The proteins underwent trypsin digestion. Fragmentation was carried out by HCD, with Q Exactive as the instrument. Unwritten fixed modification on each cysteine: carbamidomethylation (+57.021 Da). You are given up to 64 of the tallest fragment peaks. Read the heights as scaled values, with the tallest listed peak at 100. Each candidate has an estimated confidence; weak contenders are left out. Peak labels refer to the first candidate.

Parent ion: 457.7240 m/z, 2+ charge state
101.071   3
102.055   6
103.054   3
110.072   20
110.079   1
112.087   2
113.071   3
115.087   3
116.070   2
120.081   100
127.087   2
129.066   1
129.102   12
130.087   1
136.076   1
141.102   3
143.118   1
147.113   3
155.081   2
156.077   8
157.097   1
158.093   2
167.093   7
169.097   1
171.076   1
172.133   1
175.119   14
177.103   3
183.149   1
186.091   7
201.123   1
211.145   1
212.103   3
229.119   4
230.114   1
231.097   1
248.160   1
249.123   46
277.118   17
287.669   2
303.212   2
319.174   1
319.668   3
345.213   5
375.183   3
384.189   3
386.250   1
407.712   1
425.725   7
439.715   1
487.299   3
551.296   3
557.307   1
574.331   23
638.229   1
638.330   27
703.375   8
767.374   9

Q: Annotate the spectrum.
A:
175.12: y1 +R
303.21: y2 +K
551.30: y4 +TM(+15.99)
638.33: y5 +S
319.67: y5^2
767.37: y6 +E
384.19: y6^2
277.12: b2 +FE
158.09: y1-NH3
386.25: y3-CH4SO
487.30: y4-CH4SO
574.33: y5-CH4SO
287.67: y5-CH4SO^2
703.38: y6-CH4SO
375.18: y6-H2O^2
249.12: a2
425.73: p-CH4SO^2
102.06: imm(E)
112.09: imm(R-NH3)
120.08: imm(F)

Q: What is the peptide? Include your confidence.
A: FESTM(+15.99)KR [probable, 95%]

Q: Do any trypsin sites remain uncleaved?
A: 1 (after K6).

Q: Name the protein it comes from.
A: Caspase-14 (CASP14, P31944), residues 48 to 54.

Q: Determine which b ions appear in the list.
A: b2.

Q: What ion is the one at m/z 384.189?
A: m/z 384.189 is y6^2: the last 6 residues (ESTMKR), charge 2+.